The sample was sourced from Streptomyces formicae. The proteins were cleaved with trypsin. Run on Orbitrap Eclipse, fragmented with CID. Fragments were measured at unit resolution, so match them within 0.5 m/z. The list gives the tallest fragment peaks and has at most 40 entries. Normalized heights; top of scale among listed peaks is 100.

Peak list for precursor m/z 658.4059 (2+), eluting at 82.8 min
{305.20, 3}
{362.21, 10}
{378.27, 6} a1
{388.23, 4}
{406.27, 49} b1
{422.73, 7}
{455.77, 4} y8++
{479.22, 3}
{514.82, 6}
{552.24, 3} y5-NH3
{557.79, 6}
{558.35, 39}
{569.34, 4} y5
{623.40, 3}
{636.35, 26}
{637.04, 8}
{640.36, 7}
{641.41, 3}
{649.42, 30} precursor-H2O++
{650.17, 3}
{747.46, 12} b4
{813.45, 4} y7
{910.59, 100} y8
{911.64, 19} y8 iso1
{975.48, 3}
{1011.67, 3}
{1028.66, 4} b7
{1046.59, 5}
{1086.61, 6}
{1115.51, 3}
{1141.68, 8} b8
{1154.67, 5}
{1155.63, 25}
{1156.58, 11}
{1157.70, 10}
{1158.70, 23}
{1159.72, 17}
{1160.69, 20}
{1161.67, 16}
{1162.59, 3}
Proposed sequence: [+304.2071]-TPPFPLALR
Probability correct: 99%
Mods: a TMTpro tag on the N-terminus; Chemical formula: C57[13C]7H103N13[15N]2O14; Theoretical neutral mass: 1314.7984 Da; Precursor mass error: -0.9 ppm; Share of listed intensity explained: 47%; Backbone bonds with an ion: 5 of 8; Protein: RNA 2',3'-cyclic phosphodiesterase (KY5_3613c, A0A291QAB4); Position in protein: 70-78; Residues whose order the peaks leave open: P3-F4, P5-A7